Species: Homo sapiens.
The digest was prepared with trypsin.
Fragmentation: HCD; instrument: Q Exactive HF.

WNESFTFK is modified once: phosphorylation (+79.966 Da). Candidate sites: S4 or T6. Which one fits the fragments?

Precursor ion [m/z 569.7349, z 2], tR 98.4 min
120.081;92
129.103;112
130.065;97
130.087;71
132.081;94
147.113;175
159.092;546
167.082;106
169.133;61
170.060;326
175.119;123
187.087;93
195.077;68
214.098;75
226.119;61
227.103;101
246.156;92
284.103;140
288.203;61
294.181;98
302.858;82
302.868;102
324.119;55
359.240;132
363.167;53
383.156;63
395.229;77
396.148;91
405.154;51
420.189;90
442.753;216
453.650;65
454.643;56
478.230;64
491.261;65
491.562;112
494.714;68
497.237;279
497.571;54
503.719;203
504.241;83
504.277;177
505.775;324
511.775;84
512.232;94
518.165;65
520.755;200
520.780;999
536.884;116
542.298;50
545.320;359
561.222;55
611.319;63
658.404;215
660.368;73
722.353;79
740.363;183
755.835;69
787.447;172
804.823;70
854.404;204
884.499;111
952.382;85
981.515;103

What is seen for y3 at 395.229 and y4 at 542.298 fits S4 and does not fit T6. The location is S4: WNES[Phospho]FTFK.

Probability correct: 99%
Matched peaks: 159.092 [W immonium] | 854.404 [y7-H3PO4] | 740.363 [y6-H3PO4] | 147.113 [y1] | 284.103 [b2-NH3] | 129.103 [y1-H2O] | 294.181 [y2] | 120.081 [F immonium] | 952.382 [y7] | 395.229 [y3] | 130.087 [y1-NH3] | 611.319 [y5-H3PO4] | 561.222 [p-NH3^2+] | 542.298 [y4]